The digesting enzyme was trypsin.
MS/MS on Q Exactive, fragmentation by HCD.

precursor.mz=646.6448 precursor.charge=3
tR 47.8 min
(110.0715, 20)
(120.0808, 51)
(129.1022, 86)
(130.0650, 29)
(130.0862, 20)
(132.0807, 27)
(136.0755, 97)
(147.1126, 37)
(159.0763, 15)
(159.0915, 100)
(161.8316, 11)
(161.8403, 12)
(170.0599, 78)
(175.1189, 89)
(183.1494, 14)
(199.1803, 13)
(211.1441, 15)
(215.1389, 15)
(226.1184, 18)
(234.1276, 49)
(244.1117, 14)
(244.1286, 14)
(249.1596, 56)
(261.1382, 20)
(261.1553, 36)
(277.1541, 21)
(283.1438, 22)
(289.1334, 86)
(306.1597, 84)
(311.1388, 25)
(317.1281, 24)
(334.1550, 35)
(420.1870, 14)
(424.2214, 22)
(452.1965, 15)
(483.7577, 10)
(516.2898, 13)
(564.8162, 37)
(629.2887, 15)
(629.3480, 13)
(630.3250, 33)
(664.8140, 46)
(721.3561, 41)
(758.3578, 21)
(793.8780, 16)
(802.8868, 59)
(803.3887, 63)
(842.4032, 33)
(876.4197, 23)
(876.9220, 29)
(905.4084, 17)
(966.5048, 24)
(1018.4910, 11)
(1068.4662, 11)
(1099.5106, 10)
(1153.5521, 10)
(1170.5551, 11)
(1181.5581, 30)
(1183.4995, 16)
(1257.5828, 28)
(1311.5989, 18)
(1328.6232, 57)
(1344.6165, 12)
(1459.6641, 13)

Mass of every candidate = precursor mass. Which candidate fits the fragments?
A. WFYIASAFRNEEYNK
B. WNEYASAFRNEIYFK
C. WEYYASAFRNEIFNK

A - WFYIASAFRNEEYNK. Matched ions (b and y): 13 for A, 2 for B and 3 for C.

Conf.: 0.99
Marked peaks: 147.11 is y1, 261.16 is y2, 424.22 is y3, 1099.51 is y8, 1170.56 is y9, 1257.58 is y10, 629.29 is y10++, 1328.62 is y11, 664.81 is y11++, 721.36 is y12++, 802.89 is y13++, 876.42 is y14++, 334.16 is b2, 129.10 is y1-H2O, 130.09 is y1-NH3, 244.13 is y2-NH3, 1311.60 is y11-NH3, 793.88 is y13-H2O++, 306.16 is a2, 159.08 is internal AS, 249.16 is internal YI-CO, 277.15 is internal YI, 283.14 is internal FY-CO, 311.14 is internal FY, 120.08 is imm(F), 136.08 is imm(Y), 159.09 is imm(W), 803.39 is y13++ 13C, 876.92 is y14++ 13C